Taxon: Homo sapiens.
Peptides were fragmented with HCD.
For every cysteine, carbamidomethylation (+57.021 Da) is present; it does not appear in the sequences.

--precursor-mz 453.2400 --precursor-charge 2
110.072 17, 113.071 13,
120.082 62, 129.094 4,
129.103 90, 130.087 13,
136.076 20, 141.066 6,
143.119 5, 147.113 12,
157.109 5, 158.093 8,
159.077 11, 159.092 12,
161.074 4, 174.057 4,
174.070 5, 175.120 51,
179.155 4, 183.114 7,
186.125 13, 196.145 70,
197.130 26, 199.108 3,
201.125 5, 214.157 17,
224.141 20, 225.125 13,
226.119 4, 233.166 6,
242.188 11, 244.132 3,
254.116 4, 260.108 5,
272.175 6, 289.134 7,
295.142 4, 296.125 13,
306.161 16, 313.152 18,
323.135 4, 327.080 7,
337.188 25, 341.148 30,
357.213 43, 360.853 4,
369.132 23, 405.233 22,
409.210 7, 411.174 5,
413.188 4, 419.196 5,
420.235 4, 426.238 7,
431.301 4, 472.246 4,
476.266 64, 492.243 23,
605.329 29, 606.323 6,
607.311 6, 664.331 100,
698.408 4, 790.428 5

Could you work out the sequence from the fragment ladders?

Precursor (2+) at m/z 453.2400: neutral mass 904.465 Da.

y series, read from the C-terminus, beginning at water plus a proton (19.018):
y1 175.120: +156.102 = R
y2 306.161: +131.041 = M
y3 405.233: +99.072 = V
y4 476.266: +71.033 = A
y5 607.311: +131.045 = M
y6 664.331: +57.020 = G
Gap from the last y ion to MH+: 241.14 = perhaps L/I + Q (order unknown)

Together the steps give {241.14}GMAVMR, with each open stretch written as its mass.

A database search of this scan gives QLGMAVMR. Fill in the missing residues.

241.14: QL, 241.143 by calculation
The whole peptide comes to 904.462 Da, against 904.465 measured.

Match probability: 99%
Peak identities:
  175.120 y_1
  306.161 y_2
  405.233 y_3
  476.266 y_4
  607.311 y_5
  664.331 y_6
  157.109 y_1-H2O
  158.093 y_1-NH3
  289.134 y_2-NH3
  224.141 b_2-H2O
  225.125 b_2-NH3
  413.188 b_4-NH3
  214.157 a_2
  260.108 int(GMA)